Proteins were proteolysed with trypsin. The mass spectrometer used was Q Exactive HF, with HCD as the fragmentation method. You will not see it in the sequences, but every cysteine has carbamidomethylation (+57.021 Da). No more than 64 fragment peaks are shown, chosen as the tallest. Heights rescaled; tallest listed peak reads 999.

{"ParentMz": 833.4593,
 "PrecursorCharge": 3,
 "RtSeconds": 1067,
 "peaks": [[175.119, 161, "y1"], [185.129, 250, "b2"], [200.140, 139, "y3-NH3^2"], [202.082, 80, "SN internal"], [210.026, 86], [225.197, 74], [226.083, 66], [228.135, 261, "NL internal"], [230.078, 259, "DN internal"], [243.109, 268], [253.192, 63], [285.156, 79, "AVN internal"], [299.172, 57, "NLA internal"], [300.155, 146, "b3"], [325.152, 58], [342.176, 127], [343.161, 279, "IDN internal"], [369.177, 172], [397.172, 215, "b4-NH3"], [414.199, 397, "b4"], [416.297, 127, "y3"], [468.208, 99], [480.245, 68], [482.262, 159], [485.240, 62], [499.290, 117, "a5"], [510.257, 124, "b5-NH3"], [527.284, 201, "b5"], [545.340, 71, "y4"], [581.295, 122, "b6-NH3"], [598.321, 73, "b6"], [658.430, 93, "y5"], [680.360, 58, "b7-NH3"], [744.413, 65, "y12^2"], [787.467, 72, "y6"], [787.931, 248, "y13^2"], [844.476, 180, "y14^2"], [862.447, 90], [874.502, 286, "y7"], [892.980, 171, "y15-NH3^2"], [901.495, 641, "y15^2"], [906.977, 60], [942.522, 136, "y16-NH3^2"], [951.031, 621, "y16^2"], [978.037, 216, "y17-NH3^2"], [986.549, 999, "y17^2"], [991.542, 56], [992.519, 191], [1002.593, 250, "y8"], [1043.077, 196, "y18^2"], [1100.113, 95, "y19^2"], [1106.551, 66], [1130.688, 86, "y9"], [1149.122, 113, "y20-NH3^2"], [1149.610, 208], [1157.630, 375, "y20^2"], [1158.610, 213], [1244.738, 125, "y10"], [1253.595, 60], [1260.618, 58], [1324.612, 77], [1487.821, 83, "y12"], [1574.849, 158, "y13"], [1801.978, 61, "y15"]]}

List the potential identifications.
  AIDNLAVNLSNENKKSEIEKLR, 99%